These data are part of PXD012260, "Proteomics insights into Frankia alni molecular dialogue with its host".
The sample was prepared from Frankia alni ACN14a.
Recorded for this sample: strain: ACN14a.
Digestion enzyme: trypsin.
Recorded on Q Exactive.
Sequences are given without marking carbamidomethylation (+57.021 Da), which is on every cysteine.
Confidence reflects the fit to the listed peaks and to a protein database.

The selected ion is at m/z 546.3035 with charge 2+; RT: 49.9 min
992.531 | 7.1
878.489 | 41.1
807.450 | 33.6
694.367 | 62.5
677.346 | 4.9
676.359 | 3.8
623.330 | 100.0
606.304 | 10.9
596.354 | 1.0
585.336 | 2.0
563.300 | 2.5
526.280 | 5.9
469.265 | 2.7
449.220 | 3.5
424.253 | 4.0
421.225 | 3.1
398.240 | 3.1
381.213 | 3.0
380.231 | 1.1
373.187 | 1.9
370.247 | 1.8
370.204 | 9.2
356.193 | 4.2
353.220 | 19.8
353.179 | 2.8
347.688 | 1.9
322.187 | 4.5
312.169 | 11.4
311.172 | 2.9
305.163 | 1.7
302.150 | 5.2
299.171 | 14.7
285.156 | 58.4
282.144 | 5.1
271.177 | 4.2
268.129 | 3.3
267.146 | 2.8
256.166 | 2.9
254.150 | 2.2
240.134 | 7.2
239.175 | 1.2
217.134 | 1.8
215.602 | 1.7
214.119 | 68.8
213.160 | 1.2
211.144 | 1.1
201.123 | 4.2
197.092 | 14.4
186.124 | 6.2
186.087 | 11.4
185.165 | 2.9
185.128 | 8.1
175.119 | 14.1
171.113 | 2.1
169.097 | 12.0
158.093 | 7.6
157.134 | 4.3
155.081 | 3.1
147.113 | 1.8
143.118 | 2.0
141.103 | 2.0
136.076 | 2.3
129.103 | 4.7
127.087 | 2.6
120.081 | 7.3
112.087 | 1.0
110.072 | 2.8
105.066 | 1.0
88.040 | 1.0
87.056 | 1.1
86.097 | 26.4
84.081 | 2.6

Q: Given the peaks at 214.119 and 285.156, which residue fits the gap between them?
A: The two peaks differ by 71.037; this matches alanine (A), residue mass 71.037.

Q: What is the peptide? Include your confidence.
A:
1) VNALAPGFFR | 0.99

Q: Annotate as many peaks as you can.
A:
mz,ion
623.330,y5
214.119,b2
694.367,y6
285.156,b3
878.489,y8
807.450,y7
86.097,immonium L/I
353.220,internal-ALAP
299.171,internal-NAL
197.092,b2-NH3
175.119,y1
169.097,internal-AP
186.087,internal-NA
312.169,y5++
606.304,y5-NH3
185.128,internal-AL
158.093,y1-NH3
120.081,immonium F
992.531,y9
186.124,a2
526.280,y4
302.150,internal-PGF
677.346,y6-NH3
322.187,y2
157.134,internal-AL-CO
449.220,internal-PGFF
268.129,b3-NH3
398.240,b4
155.081,internal-PG
381.213,b4-NH3
256.166,internal-ALA
267.146,b3-H2O
127.087,internal-PG-CO
141.103,internal-AP-CO
373.187,internal-APGF
347.688,y6++
370.247,a4
305.163,y2-NH3
380.231,b4-H2O
87.056,immonium N
112.087,immonium R-NH3

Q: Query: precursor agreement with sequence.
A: Expected m/z 546.3035; deviation +0.1 ppm.

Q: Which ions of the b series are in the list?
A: b2, b3 and b4.

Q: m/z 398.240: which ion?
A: At m/z 398.240: b4, corresponding to the first 4 residues (VNAL), charge 1+.

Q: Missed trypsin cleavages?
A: Zero missed sites.